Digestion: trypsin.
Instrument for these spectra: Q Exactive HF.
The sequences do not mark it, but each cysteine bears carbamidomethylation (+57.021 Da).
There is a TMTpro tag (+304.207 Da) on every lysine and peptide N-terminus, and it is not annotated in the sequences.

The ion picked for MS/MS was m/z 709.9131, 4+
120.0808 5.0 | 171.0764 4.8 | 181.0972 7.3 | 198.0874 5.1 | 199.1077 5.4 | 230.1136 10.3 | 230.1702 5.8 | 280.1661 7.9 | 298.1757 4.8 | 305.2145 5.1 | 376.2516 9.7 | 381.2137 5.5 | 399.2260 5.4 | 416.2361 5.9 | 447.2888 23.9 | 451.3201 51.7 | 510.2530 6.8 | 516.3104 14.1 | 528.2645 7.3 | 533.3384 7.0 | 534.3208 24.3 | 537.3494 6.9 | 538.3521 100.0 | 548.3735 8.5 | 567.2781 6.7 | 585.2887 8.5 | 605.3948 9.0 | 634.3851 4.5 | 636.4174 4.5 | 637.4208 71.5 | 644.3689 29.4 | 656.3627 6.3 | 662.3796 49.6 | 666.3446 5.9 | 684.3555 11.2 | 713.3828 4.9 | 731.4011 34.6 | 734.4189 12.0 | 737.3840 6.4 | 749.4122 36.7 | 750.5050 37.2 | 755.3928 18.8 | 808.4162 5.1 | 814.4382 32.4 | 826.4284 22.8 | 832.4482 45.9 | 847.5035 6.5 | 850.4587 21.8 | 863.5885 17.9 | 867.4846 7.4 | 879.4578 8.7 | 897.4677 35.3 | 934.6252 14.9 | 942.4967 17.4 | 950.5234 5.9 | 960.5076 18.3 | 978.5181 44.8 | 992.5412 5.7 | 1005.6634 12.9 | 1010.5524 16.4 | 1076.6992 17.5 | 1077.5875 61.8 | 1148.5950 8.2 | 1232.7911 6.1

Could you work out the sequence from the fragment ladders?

The precursor's neutral mass is 2835.623 Da, given m/z 709.9131 and charge 4+.

y-ion series, C-terminus onward, starting at 19.018 (water plus a proton):
y1 451.3201: +432.3023 = K(+304.21)
y2 538.3521: +87.0320 = S
y3 637.4208: +99.0687 = V
y4 750.5050: +113.0842 = L/I
y5 863.5885: +113.0835 = L/I
y6 934.6252: +71.0367 = A
y7 1005.6634: +71.0382 = A
y8 1076.6992: +71.0358 = A
y ion 1232.7911: +156.0919 = a mass that would fit R, or G + V
Between the last y ion and the whole peptide (MH+): 1603.84 = an unassigned stretch

Series: b; read from: N-terminus; start: a proton (1.007):
b1 376.2516: +375.2443 = A with the terminal +304.21
b2 447.2888: +71.0372 = A
b3 534.3208: +87.0320 = S
b4 662.3796: +128.0588 = Q
b5 749.4122: +87.0326 = S
b6 850.4587: +101.0465 = T
b7 978.5181: +128.0594 = Q
b8 1077.5875: +99.0694 = V

The complement of y 1232.7911 lies 527.26 from b 1077.5875: an unassigned stretch

So far the sequence reads AASQSTQV<gap 527.26><gap 156.0919>AAALLVSK, with masses in place of the unread parts. Leu and Ile weigh the same, so both are written L.

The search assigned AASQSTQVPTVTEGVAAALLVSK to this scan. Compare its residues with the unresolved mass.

- PTVTE: calculated 527.259, observed 527.26
- GV: calculated 156.090, observed 156.0919
The peptide's calculated mass is 2835.620 Da.

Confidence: almost certain, 99%
Assigned peaks:
m/z 538.3521: y2
m/z 637.4208: y3
m/z 1077.5875: b8
m/z 451.3201: y1
m/z 662.3796: b4
m/z 832.4482: b6-H2O
m/z 978.5181: b7
m/z 750.5050: y4
m/z 749.4122: b5
m/z 731.4011: b5-H2O
m/z 644.3689: b4-H2O
m/z 534.3208: b3
m/z 447.2888: b2
m/z 850.4587: b6
m/z 960.5076: b7-H2O
m/z 863.5885: y5
m/z 1076.6992: y8
m/z 934.6252: y6
m/z 516.3104: b3-H2O
m/z 1005.6634: y7
m/z 230.1136: int. TQ
m/z 376.2516: b1
m/z 585.2887: int. PTVTEG
m/z 280.1661: int. VPT-H2O
m/z 181.0972: int. PT-H2O
m/z 528.2645: int. PTVTE
m/z 1232.7911: y10
m/z 950.5234: a7
m/z 399.2260: int. PTVT
m/z 199.1077: int. PT
m/z 305.2145: intact tag
m/z 298.1757: int. VPT
m/z 634.3851: a4